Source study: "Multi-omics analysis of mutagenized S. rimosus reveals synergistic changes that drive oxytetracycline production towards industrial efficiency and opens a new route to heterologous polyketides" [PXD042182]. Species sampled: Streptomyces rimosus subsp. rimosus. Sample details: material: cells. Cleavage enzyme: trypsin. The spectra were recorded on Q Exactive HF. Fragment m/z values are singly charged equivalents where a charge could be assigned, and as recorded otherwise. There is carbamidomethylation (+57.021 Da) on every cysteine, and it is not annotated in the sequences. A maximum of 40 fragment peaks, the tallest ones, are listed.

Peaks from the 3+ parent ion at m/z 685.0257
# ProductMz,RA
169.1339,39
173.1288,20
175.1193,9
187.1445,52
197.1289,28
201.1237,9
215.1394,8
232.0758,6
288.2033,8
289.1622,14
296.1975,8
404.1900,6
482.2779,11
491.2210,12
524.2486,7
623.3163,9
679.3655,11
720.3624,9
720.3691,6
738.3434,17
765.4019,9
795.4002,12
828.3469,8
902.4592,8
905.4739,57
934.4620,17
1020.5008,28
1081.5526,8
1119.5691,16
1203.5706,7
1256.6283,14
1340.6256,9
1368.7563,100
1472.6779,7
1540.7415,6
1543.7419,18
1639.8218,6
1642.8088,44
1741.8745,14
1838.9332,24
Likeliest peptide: TIPVVADTHVDPEFGTGAVK
Match probability: 0.99
Other candidates: none
Modified residues: none; Theoretical neutral mass: 2052.0528 Da; Explained intensity: 44%; Backbone bonds with an ion: 8 of 19; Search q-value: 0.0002; Organism: Streptomyces rimosus; Measured neutral mass: 2052.055 Da; Order not fixed by the main ion series: T1-I2, A6-T8, P12-K20
Fragment ions: 905.4739: y_9, 1020.5008: y_10 +D, 1119.5691: y_11 +V, 1256.6283: y_12 +H, 1543.7419: y_15 +ADT, 1642.8088: y_16 +V, 1741.8745: y_17 +V, 1838.9332: y_18 +P, 215.1394: b_2 +TI, 197.1289: b_2-18, 187.1445: a_2, 296.1975: PVV internal